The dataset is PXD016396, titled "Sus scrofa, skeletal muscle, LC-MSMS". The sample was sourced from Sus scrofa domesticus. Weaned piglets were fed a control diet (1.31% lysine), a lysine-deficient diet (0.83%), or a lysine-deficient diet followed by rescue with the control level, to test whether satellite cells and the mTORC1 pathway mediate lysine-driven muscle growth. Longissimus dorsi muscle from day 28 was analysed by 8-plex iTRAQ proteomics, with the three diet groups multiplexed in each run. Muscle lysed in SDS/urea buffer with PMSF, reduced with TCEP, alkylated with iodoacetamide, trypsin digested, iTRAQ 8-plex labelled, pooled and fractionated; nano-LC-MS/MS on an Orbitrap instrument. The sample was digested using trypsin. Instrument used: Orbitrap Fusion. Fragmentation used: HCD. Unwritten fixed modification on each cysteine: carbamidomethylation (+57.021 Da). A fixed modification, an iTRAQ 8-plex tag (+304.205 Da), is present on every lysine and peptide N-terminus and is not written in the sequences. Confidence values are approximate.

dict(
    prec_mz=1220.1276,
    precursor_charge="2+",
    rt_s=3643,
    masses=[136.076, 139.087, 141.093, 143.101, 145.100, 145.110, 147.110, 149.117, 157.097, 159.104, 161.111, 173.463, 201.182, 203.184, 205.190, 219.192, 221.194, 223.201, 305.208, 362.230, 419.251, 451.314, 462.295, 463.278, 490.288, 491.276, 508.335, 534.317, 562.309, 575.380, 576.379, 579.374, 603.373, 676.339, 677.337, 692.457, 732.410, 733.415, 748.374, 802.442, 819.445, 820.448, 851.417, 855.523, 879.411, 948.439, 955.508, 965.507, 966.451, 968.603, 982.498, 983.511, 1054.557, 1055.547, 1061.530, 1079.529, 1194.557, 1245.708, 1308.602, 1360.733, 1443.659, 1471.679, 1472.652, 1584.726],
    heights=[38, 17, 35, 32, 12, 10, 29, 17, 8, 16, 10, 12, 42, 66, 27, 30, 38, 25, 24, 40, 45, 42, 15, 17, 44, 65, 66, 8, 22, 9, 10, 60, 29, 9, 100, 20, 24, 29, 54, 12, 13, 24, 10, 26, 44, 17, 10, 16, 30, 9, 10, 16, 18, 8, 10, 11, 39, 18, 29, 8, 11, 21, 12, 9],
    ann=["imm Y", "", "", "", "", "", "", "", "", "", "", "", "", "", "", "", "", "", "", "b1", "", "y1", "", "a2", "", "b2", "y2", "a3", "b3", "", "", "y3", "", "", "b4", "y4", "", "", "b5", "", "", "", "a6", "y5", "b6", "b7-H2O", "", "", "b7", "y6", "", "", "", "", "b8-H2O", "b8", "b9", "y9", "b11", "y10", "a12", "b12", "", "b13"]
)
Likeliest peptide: GEADAMSLDGGYIYIAGK [0.85]; else GEADAMSLDGGYLYIAGK [0.15]
Leucine and isoleucine cannot be told apart here.
Formula: C94[13C]14H171N25[15N]2O34S; Intensity explained: 51%; Backbone bonds with an ion: 16 of 17; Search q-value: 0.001; Residues the ladder does not order: none